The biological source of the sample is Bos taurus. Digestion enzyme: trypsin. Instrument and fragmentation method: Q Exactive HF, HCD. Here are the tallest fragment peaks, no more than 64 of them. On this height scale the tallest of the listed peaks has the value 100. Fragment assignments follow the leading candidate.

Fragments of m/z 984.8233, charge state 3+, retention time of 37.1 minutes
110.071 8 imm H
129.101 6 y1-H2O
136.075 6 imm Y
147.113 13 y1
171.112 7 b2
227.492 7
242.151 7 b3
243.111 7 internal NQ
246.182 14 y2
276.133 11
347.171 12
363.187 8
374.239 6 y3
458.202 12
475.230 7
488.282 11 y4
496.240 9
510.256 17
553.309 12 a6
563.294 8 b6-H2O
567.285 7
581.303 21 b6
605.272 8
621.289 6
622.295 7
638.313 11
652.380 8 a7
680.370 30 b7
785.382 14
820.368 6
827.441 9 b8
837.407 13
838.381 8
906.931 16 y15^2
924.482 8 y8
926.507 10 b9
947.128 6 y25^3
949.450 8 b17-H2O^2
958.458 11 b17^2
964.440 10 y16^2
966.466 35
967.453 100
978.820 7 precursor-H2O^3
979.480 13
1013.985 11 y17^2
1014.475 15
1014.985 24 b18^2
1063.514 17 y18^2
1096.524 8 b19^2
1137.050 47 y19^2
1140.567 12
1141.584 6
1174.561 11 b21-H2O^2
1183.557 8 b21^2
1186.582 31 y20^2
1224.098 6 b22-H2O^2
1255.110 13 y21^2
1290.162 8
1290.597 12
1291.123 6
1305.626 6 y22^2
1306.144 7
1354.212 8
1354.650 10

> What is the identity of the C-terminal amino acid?
Residue: lysine (K).

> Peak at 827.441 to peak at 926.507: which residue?
Observed difference: 99.066. Matching residue: valine (V). Residue mass: 99.068.

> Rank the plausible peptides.
LGATTHVFVVDC[Carbamidomethyl]SNREEIYSSVNQVK (0.99)